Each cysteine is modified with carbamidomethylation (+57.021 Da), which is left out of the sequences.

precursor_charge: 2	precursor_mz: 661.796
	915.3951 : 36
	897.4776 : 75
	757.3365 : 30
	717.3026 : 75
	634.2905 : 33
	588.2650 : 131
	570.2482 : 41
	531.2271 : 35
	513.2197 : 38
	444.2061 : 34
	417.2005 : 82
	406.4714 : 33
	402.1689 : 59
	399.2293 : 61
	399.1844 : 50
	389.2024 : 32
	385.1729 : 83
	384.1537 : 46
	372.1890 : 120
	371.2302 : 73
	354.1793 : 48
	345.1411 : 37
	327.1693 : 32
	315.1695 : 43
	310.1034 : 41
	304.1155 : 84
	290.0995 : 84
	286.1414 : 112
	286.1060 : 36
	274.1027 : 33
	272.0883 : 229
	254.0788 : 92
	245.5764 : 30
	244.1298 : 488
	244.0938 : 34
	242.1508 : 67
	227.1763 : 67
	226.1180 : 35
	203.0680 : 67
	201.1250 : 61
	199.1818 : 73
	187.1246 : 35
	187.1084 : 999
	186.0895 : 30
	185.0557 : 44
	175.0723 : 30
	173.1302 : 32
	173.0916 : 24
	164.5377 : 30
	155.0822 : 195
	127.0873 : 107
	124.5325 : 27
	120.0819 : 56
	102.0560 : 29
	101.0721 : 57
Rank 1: DSSLQGFSEGAGPA
Match probability: 0.99
Chemical formula: C55H83N15O23; Calculated mass: 1321.5786 Da; Bond coverage: 7 of 13; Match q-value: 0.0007
Identified fragments:
101.07 imm(Q)
102.06 imm(E)
120.08 imm(F)
127.09 internal GP-CO
155.08 internal GP
173.13 internal SL-CO
175.07 a2
185.06 b2-H2O
186.09 internal QG
187.11 y2
201.13 internal SL
203.07 b2
226.12 y3-H2O
242.15 internal LQ
244.13 y3
272.09 b3-H2O
274.10 internal SEG
290.10 b3
315.17 y4
345.14 internal SEGA
372.19 y5
385.17 b4-H2O
570.25 b6-H2O
588.27 b6

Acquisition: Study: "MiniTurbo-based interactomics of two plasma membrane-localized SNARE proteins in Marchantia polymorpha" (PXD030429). Source organism: Marchantia polymorpha. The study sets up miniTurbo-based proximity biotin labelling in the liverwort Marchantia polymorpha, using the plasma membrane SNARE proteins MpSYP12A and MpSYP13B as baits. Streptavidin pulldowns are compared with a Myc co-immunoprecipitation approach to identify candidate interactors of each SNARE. The digesting enzyme was trypsin. Which instrument and fragmentation? Q Exactive and HCD.